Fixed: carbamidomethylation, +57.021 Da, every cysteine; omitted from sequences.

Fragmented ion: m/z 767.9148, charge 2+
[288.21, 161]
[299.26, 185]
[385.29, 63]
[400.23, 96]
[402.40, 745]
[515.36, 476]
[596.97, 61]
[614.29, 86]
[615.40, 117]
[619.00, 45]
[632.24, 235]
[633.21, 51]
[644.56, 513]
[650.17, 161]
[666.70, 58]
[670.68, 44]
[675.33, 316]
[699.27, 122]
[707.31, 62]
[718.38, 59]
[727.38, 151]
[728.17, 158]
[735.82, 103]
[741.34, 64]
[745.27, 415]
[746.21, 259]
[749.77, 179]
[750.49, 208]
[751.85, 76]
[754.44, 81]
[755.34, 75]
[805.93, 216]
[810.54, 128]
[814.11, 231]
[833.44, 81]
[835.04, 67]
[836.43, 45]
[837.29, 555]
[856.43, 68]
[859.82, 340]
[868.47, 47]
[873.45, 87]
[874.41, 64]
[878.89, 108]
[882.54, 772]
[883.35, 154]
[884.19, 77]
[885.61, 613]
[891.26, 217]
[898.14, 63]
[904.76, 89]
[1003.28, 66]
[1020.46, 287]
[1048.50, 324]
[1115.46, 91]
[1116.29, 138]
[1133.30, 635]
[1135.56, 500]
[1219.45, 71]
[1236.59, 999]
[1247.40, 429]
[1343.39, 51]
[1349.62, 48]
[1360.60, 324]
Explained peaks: 288.21 y_2 +IR; 402.40 y_3 +N; 515.36 y_4 +L; 644.56 y_5 +E; 885.61 y_7 +LQ; 1048.50 y_8 +Y; 1135.56 y_9 +S; 1236.59 y_10 +T; 619.00 y_10^2+; 1349.62 y_11 +I; 675.33 y_11^2+; 299.26 b_3 +NAI; 400.23 b_4 +T; 650.17 b_6 +SY; 891.26 b_8 +LQ; 1020.46 b_9 +E; 1133.30 b_10 +L; 1247.40 b_11 +N; 1360.60 b_12 +I; 385.29 y_3-NH3; 754.44 y_6-H2O; 868.47 y_7-NH3; 632.24 b_6-H2O; 745.27 b_7-H2O; 873.45 b_8-H2O; 1003.28 b_9-NH3; 1115.46 b_10-H2O; 746.21 b_7-H2O isotope
Possible sequences: {"NAITSYLQELNIR": "99%"}
Chemical formula: C67H111N19O22
Theoretical neutral mass: 1533.8151 Da
Explained intensity: 63%
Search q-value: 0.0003
Protein: Os08g0339200 protein (Os08g0339200, Q6Z0F0)
Residues: 296-308

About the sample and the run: The sample under study is from Oryza sativa. The sample: material: undifferentiated cultured cells; extract: tryptic digest. Digestion enzyme: trypsin. Mass spectrometer used: LTQ Orbitrap. Fragment m/z values are accurate only to about 0.5.